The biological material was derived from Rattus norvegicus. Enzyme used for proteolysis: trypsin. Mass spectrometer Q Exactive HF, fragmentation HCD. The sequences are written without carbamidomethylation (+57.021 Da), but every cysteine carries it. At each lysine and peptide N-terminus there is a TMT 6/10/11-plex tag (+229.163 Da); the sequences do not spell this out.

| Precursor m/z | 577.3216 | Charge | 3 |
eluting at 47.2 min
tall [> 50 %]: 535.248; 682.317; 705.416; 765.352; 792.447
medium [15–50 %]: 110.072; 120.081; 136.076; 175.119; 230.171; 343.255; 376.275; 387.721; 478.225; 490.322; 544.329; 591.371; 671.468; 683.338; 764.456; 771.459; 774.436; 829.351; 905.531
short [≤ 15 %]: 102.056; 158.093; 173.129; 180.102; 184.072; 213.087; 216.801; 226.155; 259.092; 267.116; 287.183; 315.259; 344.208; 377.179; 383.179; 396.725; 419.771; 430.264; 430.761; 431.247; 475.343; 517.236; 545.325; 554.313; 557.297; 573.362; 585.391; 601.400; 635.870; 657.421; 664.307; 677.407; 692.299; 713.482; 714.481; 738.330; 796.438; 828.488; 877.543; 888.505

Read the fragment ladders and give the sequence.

The precursor appears at m/z 577.3216 with charge 3+; its neutral mass is 1728.943 Da.

y ladder from the C-terminus, baseline water + proton = 19.018:
y1 175.119: +156.101 = R
y(n) 554.313: +379.194 = a stretch of undetermined residues
y(n) 683.338: +129.025 = E
y(n) 796.438: +113.100 = L/I
What is left from the last y ion to MH+: 933.51 = a stretch of undetermined residues

Series: b; read from: N-terminus; start: a proton (1.007):
b1 344.208: +343.201 = N with the terminal +229.16
b2 431.247: +87.039 = S
b3 544.329: +113.082 = L/I
b4 657.421: +113.092 = L/I
b5 771.459: +114.038 = N

Between the cleavages of b 771.459 and y 796.438, by the precursor mass: 163.06 = Y

Together the steps give NSLLNYLE[379.194]R, with each open stretch written as its mass. Mass does not tell L from I, so L stands for either.

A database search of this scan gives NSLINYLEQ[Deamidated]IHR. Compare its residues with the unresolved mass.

Q[Deamidated]IH weighs 379.186, for the gap of 379.194.
The peptide's calculated mass is 1728.936 Da.

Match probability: 0.95
Identified fragments:
102.056	immonium E
110.072	immonium H
136.076	immonium Y
158.093	y1-NH3
175.119	y1
230.171	intact tag
344.208	b1
431.247	b2
544.329	b3
554.313	y4
657.421	b4
683.338	y5
771.459	b5
796.438	y6